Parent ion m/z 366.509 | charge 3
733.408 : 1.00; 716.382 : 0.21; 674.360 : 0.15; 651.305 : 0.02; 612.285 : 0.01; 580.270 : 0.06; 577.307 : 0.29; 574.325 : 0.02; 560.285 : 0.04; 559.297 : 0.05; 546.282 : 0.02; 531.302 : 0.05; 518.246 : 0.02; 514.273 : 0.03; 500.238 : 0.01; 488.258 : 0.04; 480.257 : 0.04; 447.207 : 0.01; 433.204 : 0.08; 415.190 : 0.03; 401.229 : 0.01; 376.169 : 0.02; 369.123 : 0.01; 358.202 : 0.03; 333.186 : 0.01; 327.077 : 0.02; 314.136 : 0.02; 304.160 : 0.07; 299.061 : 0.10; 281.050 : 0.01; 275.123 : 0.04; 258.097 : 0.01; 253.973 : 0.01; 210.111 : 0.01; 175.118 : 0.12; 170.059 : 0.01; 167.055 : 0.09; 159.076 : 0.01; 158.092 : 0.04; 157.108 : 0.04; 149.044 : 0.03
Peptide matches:
- HHTAAFEER (very high)
Chemical formula: C47H68N16O15 | Cleavages seen: 7 of 8 | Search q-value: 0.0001 | Protein: Plectin (PLEC, Q15149) | Residues: 434-442 | Species: Homo sapiens
Explained peaks: 175.118 [y1]; 433.204 [y3]; 304.160 [y2]; 580.270 [y4]; 275.123 [b2]; 158.092 [y1-NH3]; 157.108 [y1-H2O]; 415.190 [y3-H2O]; 651.305 [y5]; 376.169 [b3]; 518.246 [b5]; 447.207 [b4]; 500.238 [b5-H2O]

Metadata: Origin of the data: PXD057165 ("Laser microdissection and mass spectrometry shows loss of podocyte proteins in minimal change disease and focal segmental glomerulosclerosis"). Sampled organism(s): Homo sapiens. Sample details: material: kidney glomeruli (laser-microdissected, FFPE biopsy); clinical group: control (time zero kidney transplant). Cleaved with trypsin. Spectrometer: Q Exactive.